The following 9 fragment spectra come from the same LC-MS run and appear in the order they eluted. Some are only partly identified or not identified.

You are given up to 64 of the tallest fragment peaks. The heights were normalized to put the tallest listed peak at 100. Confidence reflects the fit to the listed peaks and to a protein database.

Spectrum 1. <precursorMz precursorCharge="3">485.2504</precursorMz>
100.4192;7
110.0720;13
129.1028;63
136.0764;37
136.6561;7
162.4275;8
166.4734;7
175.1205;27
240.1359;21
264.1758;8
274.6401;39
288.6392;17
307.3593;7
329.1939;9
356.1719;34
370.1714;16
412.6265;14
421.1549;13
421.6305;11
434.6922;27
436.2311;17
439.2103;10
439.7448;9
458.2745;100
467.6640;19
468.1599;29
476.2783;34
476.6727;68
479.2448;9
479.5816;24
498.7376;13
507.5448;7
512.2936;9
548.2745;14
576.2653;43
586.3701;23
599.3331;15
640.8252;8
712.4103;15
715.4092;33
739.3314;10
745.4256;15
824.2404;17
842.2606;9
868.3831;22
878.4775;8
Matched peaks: 110.0720 immonium H, 136.0764 immonium Y, 175.1205 y1, 288.6392 b4 2+, 370.1714 b5 2+, 434.6922 b6 2+, 439.2103 b3, 439.7448 y7 2+, 458.2745 y4, 479.2448 p-H2O 3+, 479.5816 p-NH3 3+, 498.7376 b7 2+, 548.2745 a4, 576.2653 b4, 586.3701 y5, 715.4092 y6, 739.3314 b5, 868.3831 b6, 878.4775 y7
Proposed peptide: RH(+15.99)EHYEKPSVR, probability 70%

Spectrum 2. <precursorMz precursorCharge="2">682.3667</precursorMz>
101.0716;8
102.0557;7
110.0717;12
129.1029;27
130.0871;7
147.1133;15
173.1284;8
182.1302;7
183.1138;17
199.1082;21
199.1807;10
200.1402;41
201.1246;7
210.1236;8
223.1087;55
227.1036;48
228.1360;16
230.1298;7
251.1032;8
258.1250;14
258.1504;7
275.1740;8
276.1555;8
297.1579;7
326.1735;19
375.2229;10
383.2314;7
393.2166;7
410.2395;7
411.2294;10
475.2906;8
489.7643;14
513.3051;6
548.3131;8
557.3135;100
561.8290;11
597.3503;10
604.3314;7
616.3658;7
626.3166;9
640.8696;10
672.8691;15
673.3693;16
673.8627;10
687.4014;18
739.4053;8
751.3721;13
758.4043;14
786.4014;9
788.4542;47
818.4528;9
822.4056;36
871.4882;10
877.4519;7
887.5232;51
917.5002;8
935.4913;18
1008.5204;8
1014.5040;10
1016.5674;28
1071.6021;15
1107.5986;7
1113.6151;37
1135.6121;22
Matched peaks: 101.0716 a1, 102.0557 immonium E, 129.1029 y1-H2O, 130.0871 y1-NH3, 147.1133 y1, 200.1402 a2, 210.1236 b2-H2O, 228.1360 b2, 258.1504 y2-NH3, 275.1740 y2, 297.1579 b3-H2O, 410.2395 b4-H2O, 411.2294 b4-NH3, 475.2906 y4, 604.3314 y5, 672.8691 p-H2O 2+, 673.3693 p-NH3 2+, 751.3721 y6, 758.4043 y7-CH4SO, 822.4056 y7, 871.4882 y8-CH4SO, 935.4913 y8, 1135.6121 y10
Proposed peptide: QVSLLAM(+15.99)ESIQK via the M+1 peak, probability 90%
From protein: MOSC domain-containing protein (SAMN02745219_00097, A0A1M6ACL8) | Position in protein: 43-54

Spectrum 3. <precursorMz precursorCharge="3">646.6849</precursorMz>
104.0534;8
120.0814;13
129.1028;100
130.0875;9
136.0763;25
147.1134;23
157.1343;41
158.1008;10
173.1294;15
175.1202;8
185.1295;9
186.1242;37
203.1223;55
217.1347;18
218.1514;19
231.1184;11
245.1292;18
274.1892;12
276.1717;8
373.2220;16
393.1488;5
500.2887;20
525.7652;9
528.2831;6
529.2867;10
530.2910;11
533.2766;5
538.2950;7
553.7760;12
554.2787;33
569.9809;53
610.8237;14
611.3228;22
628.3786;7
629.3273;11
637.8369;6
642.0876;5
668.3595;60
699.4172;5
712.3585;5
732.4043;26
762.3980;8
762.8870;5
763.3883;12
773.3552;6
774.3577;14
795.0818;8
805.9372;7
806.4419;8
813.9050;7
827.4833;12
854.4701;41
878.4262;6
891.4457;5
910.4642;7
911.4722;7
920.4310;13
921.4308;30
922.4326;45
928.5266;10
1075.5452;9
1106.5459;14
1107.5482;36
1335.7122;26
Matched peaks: 104.0534 immonium M, 120.0814 immonium F, 136.0763 immonium Y, 175.1202 y1, 203.1223 a2, 231.1184 b2, 274.1892 y2, 500.2887 y4, 529.2867 y10-H2O 2+, 538.2950 y10 2+, 569.9809 y15 3+, 610.8237 y11-H2O 2+, 611.3228 y11-NH3 2+, 628.3786 y5, 668.3595 y12 2+, 699.4172 y6, 732.4043 y13 2+, 805.9372 y14 2+, 806.4419 y14 2+ 13C, 827.4833 y8, 854.4701 y15 2+, 928.5266 y9, 1335.7122 y12
Proposed peptide: MVPFKPYFTGAAKPEVR, probability 99%
From protein: Alanine--tRNA ligase (alaS, A0A1M6ID53) | Position in protein: 42-58 | Cleavage: one end was not made by the enzyme

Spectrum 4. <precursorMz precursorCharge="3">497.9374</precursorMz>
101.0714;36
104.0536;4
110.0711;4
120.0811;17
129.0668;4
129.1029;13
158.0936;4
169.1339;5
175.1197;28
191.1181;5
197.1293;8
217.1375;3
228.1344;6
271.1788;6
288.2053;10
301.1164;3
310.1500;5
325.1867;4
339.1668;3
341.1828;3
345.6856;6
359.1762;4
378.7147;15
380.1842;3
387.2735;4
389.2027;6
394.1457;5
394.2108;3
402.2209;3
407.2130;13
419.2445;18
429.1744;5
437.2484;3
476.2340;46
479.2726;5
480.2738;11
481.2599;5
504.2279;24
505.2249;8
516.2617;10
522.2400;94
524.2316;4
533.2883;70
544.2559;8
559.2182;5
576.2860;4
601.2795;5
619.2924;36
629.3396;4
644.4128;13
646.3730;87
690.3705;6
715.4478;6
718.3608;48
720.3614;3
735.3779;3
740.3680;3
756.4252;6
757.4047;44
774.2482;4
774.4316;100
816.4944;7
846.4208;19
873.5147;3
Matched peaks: 101.0714 a1, 120.0811 immonium F, 158.0936 y1-NH3, 175.1197 y1, 301.1164 b3, 387.2735 y3, 429.1744 b4, 559.2182 b5-NH3, 644.4128 y6, 715.4478 y7, 816.4944 y8
Proposed peptide: QDGQFVTAGSILVR via the M+1 peak, probability 70%

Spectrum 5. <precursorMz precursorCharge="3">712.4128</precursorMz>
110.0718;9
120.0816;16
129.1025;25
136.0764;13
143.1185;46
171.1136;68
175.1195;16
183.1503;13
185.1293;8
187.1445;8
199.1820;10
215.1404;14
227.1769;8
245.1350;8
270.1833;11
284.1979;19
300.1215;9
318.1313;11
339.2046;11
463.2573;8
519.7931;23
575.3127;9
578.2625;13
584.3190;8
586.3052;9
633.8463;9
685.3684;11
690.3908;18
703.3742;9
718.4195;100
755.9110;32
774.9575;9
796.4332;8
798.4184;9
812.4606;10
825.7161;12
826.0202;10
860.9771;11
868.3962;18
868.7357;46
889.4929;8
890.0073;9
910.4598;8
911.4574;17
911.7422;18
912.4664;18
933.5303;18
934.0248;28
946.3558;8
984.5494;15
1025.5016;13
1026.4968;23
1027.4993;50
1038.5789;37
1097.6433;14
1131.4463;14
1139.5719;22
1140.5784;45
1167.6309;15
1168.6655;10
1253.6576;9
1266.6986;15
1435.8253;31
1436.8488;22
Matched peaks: 129.1025 y1-H2O, 143.1185 a2, 171.1136 b2, 270.1833 b3, 284.1979 int. LAV, 300.1215 int. SET-H2O, 318.1313 int. SET, 339.2046 b4-H2O, 718.4195 y14 2+, 774.9575 y15 2+, 890.0073 y17 2+, 933.5303 y18 2+, 934.0248 y18 2+ 13C, 1038.5789 b11, 1097.6433 y10, 1168.6655 y11, 1435.8253 y14
Proposed peptide: AVVSETIPGLAVVVER(+14.02)APGEK, probability 10% / AVVSETIPGLAVVVERAPGE(+14.02)K, probability 10% / AVVSETIPGLAVVVE(+14.02)RAPGEK, probability 10%

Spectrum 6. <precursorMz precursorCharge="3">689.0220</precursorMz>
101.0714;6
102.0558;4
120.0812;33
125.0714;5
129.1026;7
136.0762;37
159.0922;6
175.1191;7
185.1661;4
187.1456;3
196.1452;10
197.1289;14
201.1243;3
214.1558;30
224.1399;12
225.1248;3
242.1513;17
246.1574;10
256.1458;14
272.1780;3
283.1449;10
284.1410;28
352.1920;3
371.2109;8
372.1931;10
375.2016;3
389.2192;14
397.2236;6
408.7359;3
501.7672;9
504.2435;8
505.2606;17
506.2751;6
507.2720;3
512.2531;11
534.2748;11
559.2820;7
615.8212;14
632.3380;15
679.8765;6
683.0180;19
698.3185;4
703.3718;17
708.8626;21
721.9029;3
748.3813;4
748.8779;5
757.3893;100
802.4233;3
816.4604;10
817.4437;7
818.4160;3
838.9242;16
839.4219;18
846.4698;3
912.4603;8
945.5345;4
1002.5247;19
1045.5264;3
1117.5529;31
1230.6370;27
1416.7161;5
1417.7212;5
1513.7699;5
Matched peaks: 101.0714 a1, 102.0558 immonium E, 120.0812 immonium F, 136.0762 immonium Y, 159.0922 immonium W, 175.1191 y1, 214.1558 a2, 224.1399 b2-H2O, 225.1248 b2-NH3, 242.1513 b2, 246.1574 y2, 371.2109 b3-H2O, 372.1931 b3-NH3, 375.2016 y3, 389.2192 b3, 504.2435 y4, 507.2720 y9-NH3 2+, 534.2748 b4-H2O, 632.3380 y5, 683.0180 p-H2O 3+, 748.3813 y13-H2O 2+, 748.8779 y13-NH3 2+, 757.3893 y13 2+, 838.9242 y14 2+, 839.4219 y14 2+ 13C, 912.4603 y15 2+, 1513.7699 y13
Proposed peptide: QLFYS(-18.01)WLDGELVKEEAR, probability 30% / QLFYSWLD(-18.01)GELVKEEAR, probability 30% / QLFYSWLDGE(-18.01)LVKEEAR, probability 25%
From protein: Anti-sigma-W factor RsiW (SAMN02745219_02079, A0A1M6HQJ3) | Position in protein: 8-24

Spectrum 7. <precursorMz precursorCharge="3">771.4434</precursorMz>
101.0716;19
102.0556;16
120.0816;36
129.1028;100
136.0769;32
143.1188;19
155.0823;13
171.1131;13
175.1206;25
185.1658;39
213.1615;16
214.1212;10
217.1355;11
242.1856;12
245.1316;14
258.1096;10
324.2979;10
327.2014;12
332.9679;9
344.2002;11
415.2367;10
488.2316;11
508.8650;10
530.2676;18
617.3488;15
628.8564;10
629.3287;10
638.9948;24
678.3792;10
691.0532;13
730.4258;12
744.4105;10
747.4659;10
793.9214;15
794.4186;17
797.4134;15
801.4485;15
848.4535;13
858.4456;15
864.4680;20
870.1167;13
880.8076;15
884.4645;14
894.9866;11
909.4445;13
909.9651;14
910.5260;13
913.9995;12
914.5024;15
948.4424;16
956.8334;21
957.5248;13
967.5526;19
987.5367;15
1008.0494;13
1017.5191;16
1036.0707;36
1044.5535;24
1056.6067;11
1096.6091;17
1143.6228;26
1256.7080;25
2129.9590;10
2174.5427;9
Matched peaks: no ion series assigned
Proposed peptide: unknown

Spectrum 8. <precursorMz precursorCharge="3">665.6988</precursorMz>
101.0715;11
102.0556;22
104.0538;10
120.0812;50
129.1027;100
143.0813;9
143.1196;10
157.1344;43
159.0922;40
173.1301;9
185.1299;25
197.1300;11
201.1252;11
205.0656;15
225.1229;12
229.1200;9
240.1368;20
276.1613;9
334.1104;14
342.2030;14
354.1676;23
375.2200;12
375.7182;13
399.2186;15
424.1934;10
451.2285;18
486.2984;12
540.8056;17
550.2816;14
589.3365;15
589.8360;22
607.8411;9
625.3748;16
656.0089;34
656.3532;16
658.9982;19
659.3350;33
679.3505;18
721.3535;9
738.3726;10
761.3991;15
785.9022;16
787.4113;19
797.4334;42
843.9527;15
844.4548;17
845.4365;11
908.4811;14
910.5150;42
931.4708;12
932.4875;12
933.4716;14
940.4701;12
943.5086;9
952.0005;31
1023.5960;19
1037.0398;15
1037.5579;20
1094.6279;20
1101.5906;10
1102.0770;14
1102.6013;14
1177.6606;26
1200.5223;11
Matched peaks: 104.0538 immonium M, 205.0656 b2, 334.1104 b3, 399.2186 y7 2+, 625.3748 y5, 797.4334 y7, 910.5150 y8, 1023.5960 y9, 1094.6279 y10
Proposed peptide: M(+15.99)GQ(+0.98)LAGLNVAIIGDILHSR, probability 55% / M(+15.99)GQLAGLN(+0.98)VAIIGDILHSR, probability 5%

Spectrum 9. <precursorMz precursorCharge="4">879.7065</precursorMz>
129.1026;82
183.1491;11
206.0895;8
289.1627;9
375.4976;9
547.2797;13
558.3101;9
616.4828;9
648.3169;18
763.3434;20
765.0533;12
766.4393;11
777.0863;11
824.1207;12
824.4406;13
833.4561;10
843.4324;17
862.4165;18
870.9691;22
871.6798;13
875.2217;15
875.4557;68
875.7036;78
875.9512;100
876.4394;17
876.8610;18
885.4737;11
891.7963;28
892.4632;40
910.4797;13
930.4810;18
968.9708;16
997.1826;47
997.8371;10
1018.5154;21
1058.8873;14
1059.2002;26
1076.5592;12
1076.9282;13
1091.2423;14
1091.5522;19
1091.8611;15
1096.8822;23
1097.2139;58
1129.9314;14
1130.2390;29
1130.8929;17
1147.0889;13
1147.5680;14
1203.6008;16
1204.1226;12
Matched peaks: 289.1627 y2, 547.2797 b11-NH3 2+, 648.3169 y5, 763.3434 y6, 765.0533 y22 3+, 833.4561 b25 3+, 843.4324 b8, 862.4165 y7, 875.2217 p-H2O 4+, 875.4557 p-NH3 4+, 875.7036 p-NH3 4+ 13C, 875.9512 p-NH3 4+ 13C2, 885.4737 b27 3+, 891.7963 y26 3+, 1018.5154 y9, 1058.8873 y31 3+, 1076.5592 b32 3+, 1096.8822 y32 3+, 1097.2139 y32 3+ 13C, 1129.9314 y33 3+, 1147.0889 y22 2+, 1203.6008 y23 2+
Proposed peptide: KVNGESLDPVALVEKLNALGGANGIGVVDMVENR and a calcium ion in place of two protons (+37.947 Da), position not fixed by the fragments, probability 40%

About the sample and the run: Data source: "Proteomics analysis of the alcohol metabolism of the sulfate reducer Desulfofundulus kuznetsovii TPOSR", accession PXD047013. The biological source of the sample is Desulfofundulus sp. TPOSR. Proteins were subjected to digestion with trypsin. Recorded with HCD fragmentation (instrument: Orbitrap Exploris 480).